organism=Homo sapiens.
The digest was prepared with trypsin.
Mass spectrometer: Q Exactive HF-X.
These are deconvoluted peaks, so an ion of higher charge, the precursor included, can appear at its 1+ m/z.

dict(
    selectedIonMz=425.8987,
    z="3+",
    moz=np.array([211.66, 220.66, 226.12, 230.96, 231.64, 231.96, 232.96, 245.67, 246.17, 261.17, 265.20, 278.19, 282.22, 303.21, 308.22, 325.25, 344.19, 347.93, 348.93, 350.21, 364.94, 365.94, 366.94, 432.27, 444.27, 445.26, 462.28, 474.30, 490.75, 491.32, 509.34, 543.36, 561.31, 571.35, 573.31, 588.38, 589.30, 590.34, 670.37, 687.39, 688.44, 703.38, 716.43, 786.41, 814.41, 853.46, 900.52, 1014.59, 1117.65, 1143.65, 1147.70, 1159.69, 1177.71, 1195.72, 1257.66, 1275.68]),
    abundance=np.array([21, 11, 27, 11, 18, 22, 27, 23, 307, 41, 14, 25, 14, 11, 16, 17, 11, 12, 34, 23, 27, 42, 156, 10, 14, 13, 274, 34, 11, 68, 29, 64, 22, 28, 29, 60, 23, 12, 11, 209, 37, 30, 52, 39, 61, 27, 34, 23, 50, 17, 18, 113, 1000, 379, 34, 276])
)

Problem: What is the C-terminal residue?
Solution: R = arginine.

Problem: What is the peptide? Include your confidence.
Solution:
#1 R[+6.0201]R[+6.0201]PS[+79.9663]PQPSPR[+6.0201], probability 99%

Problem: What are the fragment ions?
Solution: 278.19 (y2), 462.28 (y4), 231.64 (y4++), 590.34 (y5), 687.39 (y6), 325.25 (b2), 211.66 (b3++), 589.30 (b4), 814.41 (b6), 261.17 (y2-NH3), 444.27 (y4-H2O), 445.26 (y4-NH3), 573.31 (y5-NH3), 670.37 (y6-NH3), 853.46 (y8-H3PO4), 308.22 (b2-NH3), 491.32 (b4-H3PO4), 246.17 (b4-H3PO4++), 588.38 (b5-H3PO4), 716.43 (b6-H3PO4), 900.52 (b8-H3PO4), 490.75 (b8-H2O++), 561.31 (a4), 1275.68 (prec)